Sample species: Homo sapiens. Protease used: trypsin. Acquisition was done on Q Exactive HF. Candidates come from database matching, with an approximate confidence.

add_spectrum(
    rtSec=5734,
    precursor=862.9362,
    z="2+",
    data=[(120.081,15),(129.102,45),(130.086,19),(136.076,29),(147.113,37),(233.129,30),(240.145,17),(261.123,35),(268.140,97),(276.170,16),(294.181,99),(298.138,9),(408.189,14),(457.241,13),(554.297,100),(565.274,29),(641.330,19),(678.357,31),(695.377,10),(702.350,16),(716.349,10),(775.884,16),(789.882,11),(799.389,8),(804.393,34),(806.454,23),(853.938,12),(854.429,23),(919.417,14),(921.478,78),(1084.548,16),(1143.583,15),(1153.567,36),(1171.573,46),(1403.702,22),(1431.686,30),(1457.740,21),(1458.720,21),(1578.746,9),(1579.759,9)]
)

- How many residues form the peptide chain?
  14 residues long.

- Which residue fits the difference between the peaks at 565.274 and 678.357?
  Gap of 113.083 observed, consistent with residue mass 113.084 for leucine or isoleucine (L/I).

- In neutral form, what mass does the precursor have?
  1723.858 Da, i.e. (m/z − 1.00728) × 2.

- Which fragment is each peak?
  y4	554.297
y2	294.181
b2	268.140
b8	921.478
b10	1171.573
y1-H2O	129.102
y1	147.113
b10-H2O	1153.567
int(PY)	261.123
y6	804.393
b6	678.357
b12	1431.686
int(PY-CO)	233.129
b5	565.274
imm Y	136.076
precursor-NH3++	854.429
b7	806.454
a12	1403.702
y12	1457.740
y5	641.330
y1-NH3	130.086
a2	240.145
b9	1084.548
y2-H2O	276.170
a10	1143.583
imm F	120.081
y7	919.417
int(PYF)	408.189
y3	457.241
precursor-H2O++	853.938
b13++	789.882
b12++	716.349
int(PAE)	298.138
b13 isotope	1579.759
b13	1578.746

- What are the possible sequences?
  [-17.0265]-QRPAEIKDYSPYFK (very high)